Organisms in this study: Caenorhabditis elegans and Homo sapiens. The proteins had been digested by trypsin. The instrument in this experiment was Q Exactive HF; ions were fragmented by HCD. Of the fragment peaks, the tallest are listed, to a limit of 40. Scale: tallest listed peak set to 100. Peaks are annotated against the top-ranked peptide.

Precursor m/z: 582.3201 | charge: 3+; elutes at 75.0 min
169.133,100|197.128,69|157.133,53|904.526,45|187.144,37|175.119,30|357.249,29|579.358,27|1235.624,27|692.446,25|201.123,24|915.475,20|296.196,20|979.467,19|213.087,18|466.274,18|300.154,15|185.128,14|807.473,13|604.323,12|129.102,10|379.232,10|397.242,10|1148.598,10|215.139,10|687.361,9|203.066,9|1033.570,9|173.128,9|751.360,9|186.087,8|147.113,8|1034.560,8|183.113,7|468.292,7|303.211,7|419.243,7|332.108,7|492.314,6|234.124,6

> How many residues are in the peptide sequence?
The peptide has 15 residues.

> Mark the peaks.
175.119 y_1 +R, 303.211 y_2 +K, 466.274 y_3 +Y, 579.358 y_4 +L, 692.446 y_5 +I, 807.473 y_6 +D, 904.526 y_7 +P, 1033.570 y_8 +E, 1148.598 y_9 +D, 1235.624 y_10 +S, 197.128 b_2 +PV, 296.196 b_3 +V, 397.242 b_4 +T, 379.232 b_4-H2O, 492.314 b_5-H2O, 169.133 a_2, 173.128 internal VT-CO, 183.113 internal VT-H2O, 187.144 internal TI-CO, 201.123 internal VT, 203.066 internal SD, 213.087 internal PD, 215.139 internal TI, 332.108 internal SDE

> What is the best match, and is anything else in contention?
PVVTISDEPDILYKR
Confidence in the match: 99%